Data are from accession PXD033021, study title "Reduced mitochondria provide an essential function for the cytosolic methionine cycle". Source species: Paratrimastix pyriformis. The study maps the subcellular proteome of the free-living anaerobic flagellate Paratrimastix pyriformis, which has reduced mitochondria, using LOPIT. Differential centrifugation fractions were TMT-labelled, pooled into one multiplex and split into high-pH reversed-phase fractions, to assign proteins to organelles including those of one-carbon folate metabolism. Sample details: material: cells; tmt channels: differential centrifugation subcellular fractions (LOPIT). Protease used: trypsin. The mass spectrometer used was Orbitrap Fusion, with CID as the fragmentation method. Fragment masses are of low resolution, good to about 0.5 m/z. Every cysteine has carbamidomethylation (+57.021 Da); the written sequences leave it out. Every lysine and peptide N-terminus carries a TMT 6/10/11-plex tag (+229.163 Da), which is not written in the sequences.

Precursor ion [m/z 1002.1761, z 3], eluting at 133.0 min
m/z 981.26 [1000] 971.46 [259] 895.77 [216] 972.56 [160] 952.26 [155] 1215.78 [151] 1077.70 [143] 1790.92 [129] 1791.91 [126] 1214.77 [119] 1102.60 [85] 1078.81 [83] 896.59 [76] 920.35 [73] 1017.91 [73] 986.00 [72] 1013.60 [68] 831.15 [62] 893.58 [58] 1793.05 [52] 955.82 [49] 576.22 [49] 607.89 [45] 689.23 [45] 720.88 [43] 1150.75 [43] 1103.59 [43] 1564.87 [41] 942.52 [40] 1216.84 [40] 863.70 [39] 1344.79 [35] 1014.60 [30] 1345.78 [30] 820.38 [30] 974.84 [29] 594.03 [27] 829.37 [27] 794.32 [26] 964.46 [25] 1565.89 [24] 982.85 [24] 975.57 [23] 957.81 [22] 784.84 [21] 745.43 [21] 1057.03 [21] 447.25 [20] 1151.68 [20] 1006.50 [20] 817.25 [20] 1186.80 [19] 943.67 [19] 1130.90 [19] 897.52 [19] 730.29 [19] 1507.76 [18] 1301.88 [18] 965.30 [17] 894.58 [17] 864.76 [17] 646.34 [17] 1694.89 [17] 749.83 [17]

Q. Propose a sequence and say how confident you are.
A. FGM[Oxidation]NVVLAHPEGYELMPEVIETAGR (confidence 0.99)

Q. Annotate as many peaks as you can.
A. b9^2 607.89, b11^2 720.88, b13^2 831.15, b6 893.58, b6 isotope 894.58, b14^2 895.77, b15^2 952.26, y17^2 964.46, y9 971.46, y9 isotope 972.56, b8 1077.70, b8 isotope 1078.81, y10 1102.60, y10 isotope 1103.59, b9 1214.77, y11 1215.78, y11 isotope 1216.84, y12 1344.79, y12 isotope 1345.78, y13 1507.76, y14 1564.87, y14 isotope 1565.89, y16 1790.92, y16 isotope 1791.91

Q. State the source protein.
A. ornithine carbamoyltransferase (PAPYR_676, M4QW99), residues 233 to 257.

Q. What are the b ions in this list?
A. b6, b8, b9, b11, b13, b14 and b15.

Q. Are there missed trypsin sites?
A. No missed sites.

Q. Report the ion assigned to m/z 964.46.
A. At m/z 964.46: y17^2, corresponding to the last 17 residues (HPEGYELMPEVIETAGR), charge 2+.